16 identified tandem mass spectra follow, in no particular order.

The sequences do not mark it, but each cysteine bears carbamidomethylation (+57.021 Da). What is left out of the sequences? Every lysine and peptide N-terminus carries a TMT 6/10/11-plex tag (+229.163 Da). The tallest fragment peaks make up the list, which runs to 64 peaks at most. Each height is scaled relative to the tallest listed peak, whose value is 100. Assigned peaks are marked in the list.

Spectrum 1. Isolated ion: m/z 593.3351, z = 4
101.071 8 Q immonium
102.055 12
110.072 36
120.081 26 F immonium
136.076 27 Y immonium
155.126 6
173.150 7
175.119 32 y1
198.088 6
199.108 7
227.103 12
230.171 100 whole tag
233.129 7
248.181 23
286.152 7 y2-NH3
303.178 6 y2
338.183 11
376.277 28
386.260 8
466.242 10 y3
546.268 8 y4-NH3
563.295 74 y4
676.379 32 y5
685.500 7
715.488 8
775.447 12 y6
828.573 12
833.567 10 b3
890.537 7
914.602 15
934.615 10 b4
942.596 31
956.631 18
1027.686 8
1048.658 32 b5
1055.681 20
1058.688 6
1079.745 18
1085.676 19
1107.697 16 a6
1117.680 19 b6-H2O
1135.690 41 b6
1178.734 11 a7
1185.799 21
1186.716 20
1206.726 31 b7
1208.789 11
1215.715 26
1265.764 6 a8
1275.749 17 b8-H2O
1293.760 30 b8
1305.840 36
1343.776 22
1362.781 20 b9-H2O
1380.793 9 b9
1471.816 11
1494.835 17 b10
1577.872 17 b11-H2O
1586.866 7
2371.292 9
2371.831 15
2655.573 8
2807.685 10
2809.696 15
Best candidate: KVFTNSASSNTVLPYQR (99%)
Modifications: only the fixed ones
Backbone bonds with an ion: 14 of 16
Protein match: Myocardin-related transcription factor B (MRTFB, Q9ULH7)

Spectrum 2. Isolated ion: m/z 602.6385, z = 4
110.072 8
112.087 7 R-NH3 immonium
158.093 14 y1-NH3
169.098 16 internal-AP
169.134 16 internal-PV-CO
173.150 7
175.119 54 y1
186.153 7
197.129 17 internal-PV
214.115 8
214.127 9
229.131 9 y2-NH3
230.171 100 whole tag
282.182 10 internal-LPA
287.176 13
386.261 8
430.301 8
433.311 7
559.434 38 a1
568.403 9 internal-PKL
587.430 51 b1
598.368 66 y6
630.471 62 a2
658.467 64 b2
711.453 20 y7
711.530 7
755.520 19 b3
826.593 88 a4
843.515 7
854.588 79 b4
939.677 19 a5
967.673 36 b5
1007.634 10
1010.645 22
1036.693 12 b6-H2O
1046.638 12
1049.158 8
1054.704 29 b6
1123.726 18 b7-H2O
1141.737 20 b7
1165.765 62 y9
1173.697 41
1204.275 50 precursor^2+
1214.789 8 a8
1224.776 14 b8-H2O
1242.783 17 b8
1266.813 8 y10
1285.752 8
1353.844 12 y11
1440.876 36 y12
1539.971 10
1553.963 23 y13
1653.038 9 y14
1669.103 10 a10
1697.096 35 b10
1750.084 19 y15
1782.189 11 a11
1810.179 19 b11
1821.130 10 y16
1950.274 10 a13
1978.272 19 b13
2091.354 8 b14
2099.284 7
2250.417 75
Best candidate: KAPVISSTPKLPALAAR (99%)
Modifications: only the fixed ones
Backbone bonds with an ion: 13 of 16
Protein match: ATPase MORC2 (MORC2, Q9Y6X9)

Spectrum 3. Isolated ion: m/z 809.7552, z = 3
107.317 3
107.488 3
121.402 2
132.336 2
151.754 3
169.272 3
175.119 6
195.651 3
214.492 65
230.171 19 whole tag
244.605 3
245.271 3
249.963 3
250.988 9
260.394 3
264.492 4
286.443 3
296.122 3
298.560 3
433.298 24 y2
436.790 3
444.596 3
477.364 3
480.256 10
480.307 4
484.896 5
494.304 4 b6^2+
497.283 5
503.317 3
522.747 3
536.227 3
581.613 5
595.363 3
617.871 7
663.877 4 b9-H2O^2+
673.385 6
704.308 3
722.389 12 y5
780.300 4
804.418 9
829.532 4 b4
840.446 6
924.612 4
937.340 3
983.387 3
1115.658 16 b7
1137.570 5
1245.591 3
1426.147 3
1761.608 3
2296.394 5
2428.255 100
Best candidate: GKGQASQTQCNSSSDGK (90%)
Modifications: only the fixed ones
Backbone bonds with an ion: 5 of 16
Protein match: Grainyhead-like protein 2 homolog (GRHL2, Q6ISB3)

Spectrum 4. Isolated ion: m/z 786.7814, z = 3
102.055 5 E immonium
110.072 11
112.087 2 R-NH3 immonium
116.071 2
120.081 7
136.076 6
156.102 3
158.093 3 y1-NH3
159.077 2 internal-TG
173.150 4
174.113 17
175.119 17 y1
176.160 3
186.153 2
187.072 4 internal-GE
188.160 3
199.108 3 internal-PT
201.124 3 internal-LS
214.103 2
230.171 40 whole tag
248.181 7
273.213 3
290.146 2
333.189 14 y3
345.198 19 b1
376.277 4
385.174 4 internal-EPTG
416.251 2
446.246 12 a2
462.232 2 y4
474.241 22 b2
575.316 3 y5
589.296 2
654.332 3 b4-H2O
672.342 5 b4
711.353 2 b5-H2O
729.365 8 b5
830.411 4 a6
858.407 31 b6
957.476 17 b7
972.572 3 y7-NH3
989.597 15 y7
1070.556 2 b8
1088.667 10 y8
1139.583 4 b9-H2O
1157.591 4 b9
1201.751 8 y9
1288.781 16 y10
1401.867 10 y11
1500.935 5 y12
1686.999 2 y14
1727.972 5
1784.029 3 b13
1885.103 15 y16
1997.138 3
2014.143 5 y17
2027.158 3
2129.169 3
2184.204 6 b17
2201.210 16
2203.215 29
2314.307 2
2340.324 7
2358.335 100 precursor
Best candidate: DEPTGEVLSLVGKLEGTR (99%)
Modifications: only the fixed ones
Backbone bonds with an ion: 14 of 17
Protein match: U5 small nuclear ribonucleoprotein 200 kDa helicase (SNRNP200, O75643)

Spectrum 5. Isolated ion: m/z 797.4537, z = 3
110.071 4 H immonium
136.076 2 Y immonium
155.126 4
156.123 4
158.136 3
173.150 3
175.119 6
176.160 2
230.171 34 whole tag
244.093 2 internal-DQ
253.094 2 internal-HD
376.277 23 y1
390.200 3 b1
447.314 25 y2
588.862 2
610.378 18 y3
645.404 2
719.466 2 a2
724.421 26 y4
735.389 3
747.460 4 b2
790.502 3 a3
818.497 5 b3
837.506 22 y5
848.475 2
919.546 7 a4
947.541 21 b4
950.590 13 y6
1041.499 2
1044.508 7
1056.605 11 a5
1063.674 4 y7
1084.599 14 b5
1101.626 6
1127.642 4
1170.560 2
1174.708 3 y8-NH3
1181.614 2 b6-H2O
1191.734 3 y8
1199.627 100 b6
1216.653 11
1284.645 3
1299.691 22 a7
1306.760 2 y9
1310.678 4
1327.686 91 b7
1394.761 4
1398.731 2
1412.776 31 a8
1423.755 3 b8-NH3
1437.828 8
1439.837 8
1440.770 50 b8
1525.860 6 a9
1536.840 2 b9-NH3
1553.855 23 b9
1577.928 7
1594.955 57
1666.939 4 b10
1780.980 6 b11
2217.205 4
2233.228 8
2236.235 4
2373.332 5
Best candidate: CKAEHDQLLLNYAK (99%)
Modifications: only the fixed ones
Backbone bonds with an ion: 13 of 13
Protein match: Lamin-B1 (LMNB1, P20700)

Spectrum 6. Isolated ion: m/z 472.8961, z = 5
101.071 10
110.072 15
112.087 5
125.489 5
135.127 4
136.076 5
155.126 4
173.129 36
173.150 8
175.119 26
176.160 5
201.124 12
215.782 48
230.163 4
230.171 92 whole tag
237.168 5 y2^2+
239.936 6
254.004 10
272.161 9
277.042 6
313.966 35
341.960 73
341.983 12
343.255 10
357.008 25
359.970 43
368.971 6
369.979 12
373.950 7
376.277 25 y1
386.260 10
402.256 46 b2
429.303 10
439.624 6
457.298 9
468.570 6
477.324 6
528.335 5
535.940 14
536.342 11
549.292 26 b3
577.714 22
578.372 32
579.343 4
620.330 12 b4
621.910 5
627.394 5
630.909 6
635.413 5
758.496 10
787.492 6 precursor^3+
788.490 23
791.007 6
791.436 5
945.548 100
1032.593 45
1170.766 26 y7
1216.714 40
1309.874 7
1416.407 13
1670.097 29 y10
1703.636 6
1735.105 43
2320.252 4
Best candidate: TAM(+15.99)AAAKAPTKAAPK (90%)
Modifications: oxidation on M3
Backbone bonds with an ion: 7 of 14
Protein match: Large ribosomal subunit protein eL24 (RPL24, P83731)

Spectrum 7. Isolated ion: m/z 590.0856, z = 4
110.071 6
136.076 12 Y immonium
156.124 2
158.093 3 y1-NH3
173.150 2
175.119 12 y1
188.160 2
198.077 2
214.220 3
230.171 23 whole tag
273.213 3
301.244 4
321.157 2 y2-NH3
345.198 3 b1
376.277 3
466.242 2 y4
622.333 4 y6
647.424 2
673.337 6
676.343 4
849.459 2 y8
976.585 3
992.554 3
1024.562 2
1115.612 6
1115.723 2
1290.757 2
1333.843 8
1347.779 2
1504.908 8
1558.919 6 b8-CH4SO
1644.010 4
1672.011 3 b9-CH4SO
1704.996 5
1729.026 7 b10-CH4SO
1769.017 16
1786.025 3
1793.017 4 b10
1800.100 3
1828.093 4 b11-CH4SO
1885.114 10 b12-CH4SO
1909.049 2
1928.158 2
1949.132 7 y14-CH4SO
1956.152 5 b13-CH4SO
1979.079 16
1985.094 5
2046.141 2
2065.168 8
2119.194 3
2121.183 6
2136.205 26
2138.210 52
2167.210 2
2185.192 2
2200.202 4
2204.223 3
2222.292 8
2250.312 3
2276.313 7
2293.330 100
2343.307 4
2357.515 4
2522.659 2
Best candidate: DTNSKKM(+15.99)NLGVGAYR (90%)
Modifications: oxidation on M7
Backbone bonds with an ion: 6 of 14
Protein match: Aspartate aminotransferase, mitochondrial (GOT2, P00505)

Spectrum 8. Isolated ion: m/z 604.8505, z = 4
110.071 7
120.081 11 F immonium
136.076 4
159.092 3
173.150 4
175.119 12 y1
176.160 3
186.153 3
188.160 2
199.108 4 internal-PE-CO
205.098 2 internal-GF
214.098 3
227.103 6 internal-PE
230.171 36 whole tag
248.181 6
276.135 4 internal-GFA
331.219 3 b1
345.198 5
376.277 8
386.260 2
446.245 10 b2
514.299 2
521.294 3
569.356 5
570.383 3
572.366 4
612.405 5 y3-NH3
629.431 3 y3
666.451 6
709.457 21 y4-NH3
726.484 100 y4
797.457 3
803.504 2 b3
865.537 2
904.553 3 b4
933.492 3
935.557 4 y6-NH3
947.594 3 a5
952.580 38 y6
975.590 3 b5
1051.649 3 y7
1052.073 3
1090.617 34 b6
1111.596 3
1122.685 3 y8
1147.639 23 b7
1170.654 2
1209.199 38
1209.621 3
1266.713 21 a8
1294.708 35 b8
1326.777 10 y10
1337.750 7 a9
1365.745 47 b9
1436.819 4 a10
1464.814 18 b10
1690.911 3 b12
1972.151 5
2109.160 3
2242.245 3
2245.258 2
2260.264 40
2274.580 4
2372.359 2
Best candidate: TDKTADGFAVPEPPKR (99%)
Modifications: only the fixed ones
Backbone bonds with an ion: 13 of 15
Protein match: ATP-dependent RNA helicase DDX42 (DDX42, Q86XP3)

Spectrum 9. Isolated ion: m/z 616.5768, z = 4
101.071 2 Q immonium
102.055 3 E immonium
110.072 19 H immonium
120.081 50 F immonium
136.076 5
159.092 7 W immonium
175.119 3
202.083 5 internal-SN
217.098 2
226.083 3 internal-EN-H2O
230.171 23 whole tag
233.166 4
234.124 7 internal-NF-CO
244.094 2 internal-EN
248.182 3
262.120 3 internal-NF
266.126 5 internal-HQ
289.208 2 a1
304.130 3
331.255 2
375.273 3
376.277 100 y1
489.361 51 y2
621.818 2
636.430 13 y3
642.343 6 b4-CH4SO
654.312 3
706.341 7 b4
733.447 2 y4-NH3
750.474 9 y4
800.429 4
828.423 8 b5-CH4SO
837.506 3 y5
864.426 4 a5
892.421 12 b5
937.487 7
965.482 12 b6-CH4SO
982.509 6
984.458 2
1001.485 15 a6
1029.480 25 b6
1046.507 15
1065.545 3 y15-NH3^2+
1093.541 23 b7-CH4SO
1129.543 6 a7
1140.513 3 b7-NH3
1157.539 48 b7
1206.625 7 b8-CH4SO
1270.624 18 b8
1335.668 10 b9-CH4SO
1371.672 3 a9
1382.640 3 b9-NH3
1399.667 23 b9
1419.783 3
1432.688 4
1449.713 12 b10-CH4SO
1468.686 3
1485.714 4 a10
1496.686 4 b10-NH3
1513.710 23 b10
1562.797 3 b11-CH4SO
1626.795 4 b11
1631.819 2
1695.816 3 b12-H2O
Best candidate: SM(+15.99)QNWHQLENLSNFIK (99%)
Modifications: oxidation on M2
Backbone bonds with an ion: 12 of 15
Protein match: Calponin-2 (CNN2, Q99439)

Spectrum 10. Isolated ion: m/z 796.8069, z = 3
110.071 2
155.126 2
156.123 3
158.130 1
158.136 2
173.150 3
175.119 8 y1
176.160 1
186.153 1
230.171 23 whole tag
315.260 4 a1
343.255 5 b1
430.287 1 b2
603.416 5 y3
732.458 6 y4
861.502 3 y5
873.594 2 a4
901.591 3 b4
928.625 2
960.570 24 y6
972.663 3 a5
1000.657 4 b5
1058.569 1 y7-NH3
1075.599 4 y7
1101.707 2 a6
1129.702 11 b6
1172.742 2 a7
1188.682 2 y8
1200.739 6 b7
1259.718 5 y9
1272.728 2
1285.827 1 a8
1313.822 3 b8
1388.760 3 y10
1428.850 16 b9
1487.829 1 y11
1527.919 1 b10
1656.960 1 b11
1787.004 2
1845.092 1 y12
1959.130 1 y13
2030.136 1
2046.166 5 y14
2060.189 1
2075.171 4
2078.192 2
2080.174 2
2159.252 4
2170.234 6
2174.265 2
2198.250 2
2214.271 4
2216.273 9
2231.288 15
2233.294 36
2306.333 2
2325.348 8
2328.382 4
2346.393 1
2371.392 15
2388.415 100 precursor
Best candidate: LSNKVEAIDVEEAKR (99%)
Modifications: only the fixed ones
Backbone bonds with an ion: 13 of 14
Protein match: DNA replication licensing factor MCM4 (MCM4, P33991)

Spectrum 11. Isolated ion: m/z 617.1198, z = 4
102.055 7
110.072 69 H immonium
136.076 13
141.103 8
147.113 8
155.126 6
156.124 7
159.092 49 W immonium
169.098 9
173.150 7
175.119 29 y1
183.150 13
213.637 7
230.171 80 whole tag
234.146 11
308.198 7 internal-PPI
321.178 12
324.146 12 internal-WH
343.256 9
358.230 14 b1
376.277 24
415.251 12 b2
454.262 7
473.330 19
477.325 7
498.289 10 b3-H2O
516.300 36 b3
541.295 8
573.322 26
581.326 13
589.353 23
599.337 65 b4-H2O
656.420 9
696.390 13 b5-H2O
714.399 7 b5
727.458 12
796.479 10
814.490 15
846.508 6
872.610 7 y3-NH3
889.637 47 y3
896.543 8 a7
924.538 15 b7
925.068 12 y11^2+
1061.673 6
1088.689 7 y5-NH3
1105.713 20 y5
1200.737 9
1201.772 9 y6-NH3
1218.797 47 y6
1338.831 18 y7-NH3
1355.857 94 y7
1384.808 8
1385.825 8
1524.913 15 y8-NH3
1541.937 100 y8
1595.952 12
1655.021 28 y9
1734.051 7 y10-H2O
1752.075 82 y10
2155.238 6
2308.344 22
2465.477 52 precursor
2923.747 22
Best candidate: QGTTPPIWHLTDKKR (99%)
Modifications: only the fixed ones
Backbone bonds with an ion: 12 of 14
Protein match: Double-stranded RNA-specific adenosine deaminase (ADAR, P55265)

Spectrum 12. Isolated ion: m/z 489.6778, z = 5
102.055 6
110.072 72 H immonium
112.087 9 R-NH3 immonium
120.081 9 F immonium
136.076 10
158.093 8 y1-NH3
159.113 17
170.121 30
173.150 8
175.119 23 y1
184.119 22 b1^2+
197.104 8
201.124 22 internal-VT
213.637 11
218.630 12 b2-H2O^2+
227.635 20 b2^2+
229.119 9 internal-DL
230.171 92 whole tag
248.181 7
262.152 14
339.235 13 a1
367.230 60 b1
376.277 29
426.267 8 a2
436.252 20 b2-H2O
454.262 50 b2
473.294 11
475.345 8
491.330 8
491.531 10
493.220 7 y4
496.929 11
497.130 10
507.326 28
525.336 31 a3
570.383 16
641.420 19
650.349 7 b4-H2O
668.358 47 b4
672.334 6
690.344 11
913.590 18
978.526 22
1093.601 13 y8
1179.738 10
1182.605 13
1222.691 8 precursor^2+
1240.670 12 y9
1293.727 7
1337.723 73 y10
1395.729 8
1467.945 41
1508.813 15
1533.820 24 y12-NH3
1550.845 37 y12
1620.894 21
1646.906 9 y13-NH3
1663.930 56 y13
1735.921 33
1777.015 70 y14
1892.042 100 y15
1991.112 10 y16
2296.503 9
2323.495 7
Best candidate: HSVDLIGRPFGSKVTCGR (99%)
Modifications: only the fixed ones
Backbone bonds with an ion: 11 of 17
Protein match: tRNA (adenine(58)-N(1))-methyltransferase catalytic subunit TRMT61A (TRMT61A, Q96FX7)

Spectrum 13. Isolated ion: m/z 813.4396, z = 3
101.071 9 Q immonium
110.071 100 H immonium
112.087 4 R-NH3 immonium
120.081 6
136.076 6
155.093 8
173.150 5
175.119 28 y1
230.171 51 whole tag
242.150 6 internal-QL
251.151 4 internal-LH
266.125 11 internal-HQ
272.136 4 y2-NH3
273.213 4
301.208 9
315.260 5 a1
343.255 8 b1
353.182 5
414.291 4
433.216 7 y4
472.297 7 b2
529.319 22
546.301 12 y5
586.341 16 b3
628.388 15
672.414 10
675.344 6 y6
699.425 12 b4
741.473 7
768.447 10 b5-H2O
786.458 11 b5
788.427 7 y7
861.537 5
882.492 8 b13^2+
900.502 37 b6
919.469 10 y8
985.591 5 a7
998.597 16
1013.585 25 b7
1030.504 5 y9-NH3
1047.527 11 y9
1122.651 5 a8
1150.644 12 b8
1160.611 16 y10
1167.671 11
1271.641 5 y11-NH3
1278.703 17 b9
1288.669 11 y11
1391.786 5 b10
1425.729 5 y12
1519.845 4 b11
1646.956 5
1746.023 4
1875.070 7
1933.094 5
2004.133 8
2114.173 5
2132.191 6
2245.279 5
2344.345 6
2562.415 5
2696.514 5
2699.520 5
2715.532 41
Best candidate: IENLSNLHQLQMLELGSNR (99%)
Modifications: only the fixed ones
Backbone bonds with an ion: 16 of 18
Protein match: Protein phosphatase 1 regulatory subunit 7 (PPP1R7, Q15435)

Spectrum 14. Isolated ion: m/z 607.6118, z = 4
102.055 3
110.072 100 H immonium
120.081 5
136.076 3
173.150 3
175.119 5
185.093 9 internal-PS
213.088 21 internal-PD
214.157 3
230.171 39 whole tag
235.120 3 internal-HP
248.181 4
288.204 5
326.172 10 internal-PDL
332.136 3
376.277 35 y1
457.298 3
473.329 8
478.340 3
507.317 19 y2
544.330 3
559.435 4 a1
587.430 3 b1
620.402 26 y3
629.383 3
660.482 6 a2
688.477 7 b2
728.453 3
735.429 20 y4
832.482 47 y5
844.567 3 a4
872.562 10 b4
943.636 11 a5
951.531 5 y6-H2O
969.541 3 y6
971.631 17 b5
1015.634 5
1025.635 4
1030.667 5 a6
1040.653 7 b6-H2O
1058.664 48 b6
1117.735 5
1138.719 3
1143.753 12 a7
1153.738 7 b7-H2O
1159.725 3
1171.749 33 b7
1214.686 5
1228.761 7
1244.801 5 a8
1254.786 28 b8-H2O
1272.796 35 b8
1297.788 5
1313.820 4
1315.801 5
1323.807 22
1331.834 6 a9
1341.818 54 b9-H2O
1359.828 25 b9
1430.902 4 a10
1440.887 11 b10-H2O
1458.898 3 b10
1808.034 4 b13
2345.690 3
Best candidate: KTPSVSLTSVHPDLMK (99%)
Modifications: only the fixed ones
Backbone bonds with an ion: 14 of 15
Protein match: Vacuolar fusion protein CCZ1 homolog (CCZ1, P86791)

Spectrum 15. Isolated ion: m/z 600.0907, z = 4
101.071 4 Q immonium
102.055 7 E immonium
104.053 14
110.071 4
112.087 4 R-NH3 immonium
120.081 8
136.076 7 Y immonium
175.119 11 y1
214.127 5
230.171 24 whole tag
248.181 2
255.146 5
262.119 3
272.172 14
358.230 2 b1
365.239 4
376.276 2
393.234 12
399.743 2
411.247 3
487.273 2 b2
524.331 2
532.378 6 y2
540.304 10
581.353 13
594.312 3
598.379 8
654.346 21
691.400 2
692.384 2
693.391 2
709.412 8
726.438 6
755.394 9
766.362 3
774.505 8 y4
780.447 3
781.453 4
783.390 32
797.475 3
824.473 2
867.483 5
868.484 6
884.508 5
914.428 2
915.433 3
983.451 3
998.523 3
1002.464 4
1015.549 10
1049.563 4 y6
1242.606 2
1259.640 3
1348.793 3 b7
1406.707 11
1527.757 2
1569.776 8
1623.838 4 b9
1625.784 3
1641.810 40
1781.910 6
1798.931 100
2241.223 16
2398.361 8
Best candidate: QEYLLKDCDLEKR (90%)
Modifications: only the fixed ones
Backbone bonds with an ion: 6 of 12
Protein match: DNA repair protein complementing XP-A cells (XPA, P23025)

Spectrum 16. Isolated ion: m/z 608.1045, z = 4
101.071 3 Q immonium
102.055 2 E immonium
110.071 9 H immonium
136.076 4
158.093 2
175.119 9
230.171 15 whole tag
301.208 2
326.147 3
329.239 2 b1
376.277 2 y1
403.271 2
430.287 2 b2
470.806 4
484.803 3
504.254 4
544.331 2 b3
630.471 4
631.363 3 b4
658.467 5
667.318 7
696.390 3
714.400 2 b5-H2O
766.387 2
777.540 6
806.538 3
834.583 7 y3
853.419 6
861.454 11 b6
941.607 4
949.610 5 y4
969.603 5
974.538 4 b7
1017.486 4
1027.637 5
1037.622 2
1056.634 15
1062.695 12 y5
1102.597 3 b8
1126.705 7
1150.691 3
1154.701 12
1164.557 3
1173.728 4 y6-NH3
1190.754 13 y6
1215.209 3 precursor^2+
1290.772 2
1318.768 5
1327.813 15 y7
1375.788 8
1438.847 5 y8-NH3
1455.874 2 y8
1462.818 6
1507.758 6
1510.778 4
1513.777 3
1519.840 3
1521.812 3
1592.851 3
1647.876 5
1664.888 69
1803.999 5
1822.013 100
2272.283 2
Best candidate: VTNSTELQHQLDKTK (99%)
Modifications: only the fixed ones
Backbone bonds with an ion: 12 of 14
Protein match: Early endosome antigen 1 (EEA1, Q15075)

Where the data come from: Biological source: Homo sapiens. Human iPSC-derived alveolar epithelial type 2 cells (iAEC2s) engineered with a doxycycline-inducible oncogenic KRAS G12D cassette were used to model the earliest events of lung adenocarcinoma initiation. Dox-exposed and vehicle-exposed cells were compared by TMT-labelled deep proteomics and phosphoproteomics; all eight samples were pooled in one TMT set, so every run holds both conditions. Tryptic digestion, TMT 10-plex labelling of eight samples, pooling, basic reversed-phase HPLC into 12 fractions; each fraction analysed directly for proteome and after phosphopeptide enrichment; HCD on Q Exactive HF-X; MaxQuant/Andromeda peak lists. Proteins were subjected to digestion with trypsin. Run on Q Exactive HF-X. Peaks come from MaxQuant's processed lists, in which most multiply charged fragments are given as 1+.